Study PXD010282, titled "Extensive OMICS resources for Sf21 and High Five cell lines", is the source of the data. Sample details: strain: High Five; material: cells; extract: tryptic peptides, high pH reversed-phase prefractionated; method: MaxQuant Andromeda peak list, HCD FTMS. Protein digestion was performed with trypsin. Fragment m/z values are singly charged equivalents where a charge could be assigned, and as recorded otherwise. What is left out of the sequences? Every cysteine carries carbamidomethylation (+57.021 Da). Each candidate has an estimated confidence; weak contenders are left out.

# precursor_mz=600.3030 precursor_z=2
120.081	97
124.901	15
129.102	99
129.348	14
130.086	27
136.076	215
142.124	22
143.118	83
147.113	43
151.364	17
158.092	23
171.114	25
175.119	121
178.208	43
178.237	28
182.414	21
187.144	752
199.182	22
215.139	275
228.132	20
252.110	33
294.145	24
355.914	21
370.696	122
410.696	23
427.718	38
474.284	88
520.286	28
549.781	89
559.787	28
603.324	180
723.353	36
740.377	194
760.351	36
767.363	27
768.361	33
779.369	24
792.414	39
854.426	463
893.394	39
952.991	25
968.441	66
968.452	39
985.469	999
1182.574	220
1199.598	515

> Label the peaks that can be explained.
* 158.092 = y1-17
* 175.119 = y1
* 187.144 = a2
* 215.139 = b2
* 252.110 = int(NH)
* 370.696 = y5^2+
* 427.718 = y6^2+
* 474.284 = y3
* 549.781 = y8^2+
* 603.324 = y4
* 723.353 = y5-17
* 740.377 = y5
* 854.426 = y6
* 968.441 = y7-17
* 985.469 = y7
* 1199.598 = prec

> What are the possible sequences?
1. TLMNHEWIR - near certain, 99%

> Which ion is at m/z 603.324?
m/z 603.324 is labelled y4, which refers to the last 4 residues (EWIR), charge 1+.